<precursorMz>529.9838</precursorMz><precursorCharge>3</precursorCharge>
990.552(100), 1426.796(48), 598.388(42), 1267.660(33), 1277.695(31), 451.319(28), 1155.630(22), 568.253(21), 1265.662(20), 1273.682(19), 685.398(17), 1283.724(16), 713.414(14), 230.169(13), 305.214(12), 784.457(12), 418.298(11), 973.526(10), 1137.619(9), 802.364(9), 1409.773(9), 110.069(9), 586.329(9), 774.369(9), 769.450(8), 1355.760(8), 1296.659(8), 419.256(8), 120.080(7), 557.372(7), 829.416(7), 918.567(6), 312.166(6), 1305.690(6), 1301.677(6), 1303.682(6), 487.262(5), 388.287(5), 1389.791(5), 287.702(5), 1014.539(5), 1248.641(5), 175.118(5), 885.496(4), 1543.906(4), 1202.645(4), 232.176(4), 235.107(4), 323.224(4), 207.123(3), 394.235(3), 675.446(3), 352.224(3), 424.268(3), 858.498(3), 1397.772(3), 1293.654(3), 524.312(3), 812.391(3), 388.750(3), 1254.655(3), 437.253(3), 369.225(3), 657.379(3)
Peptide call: [+304.2071]-IRETADFK[+304.2071]
Match confidence: 99%
Other possibilities: -
Molecular formula: C59[13C]14H120N14[15N]4O20
Monoisotopic mass: 1586.9277 Da
Error: +1.2 ppm
Intensity explained: 40%
Protein match: Filamin-B (Flnb, Q80X90)
Residues: 469-476
Neutral mass: 1586.930 Da
Peaks accounted for:
990.552(100) "b(6)", 1426.796(48) "n/a", 598.388(42) "y(2)", 1267.660(33) "n/a", 1277.695(31) "n/a", 451.319(28) "y(1)", 1155.630(22) "n/a", 568.253(21) "n/a", 1265.662(20) "n/a", 1273.682(19) "n/a", 685.398(17) "n/a", 1283.724(16) "n/a", 713.414(14) "y(3)", 230.169(13) "n/a", 305.214(12) "cleaved tag", 784.457(12) "y(4)", 418.298(11) "b(1)", 973.526(10) "b(6)-NH3", 1137.619(9) "b(7)", 802.364(9) "n/a", 1409.773(9) "n/a", 110.069(9) "n/a", 586.329(9) "n/a", 774.369(9) "n/a", 769.450(8) "n/a", 1355.760(8) "n/a", 1296.659(8) "n/a", 419.256(8) "n/a", 120.080(7) "F immonium", 557.372(7) "b(2)-NH3", 829.416(7) "n/a", 918.567(6) "n/a", 312.166(6) "n/a", 1305.690(6) "n/a", 1301.677(6) "n/a", 1303.682(6) "n/a", 487.262(5) "b(6)-NH3(2+)", 388.287(5) "n/a", 1389.791(5) "n/a", 287.702(5) "b(2)(2+)", 1014.539(5) "y(6)", 1248.641(5) "n/a", 175.118(5) "n/a", 885.496(4) "y(5)", 1543.906(4) "n/a", 1202.645(4) "n/a", 232.176(4) "n/a", 235.107(4) "n/a", 323.224(4) "n/a", 207.123(3) "n/a", 394.235(3) "b(4)-NH3(2+)", 675.446(3) "a(3)", 352.224(3) "b(3)(2+)", 424.268(3) "n/a", 858.498(3) "b(5)-NH3", 1397.772(3) "n/a", 1293.654(3) "n/a", 524.312(3) "n/a", 812.391(3) "n/a", 388.750(3) "n/a", 1254.655(3) "n/a", 437.253(3) "n/a", 369.225(3) "n/a", 657.379(3) "n/a"

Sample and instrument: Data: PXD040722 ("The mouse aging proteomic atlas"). Origin (species): Mus musculus. Recorded for this sample: strain: C57BL/6J; genotype: wild type; mixed in run: ages 6, 15, 24 and 30 months. The protease here was trypsin. MS/MS acquired on Orbitrap Fusion Lumos.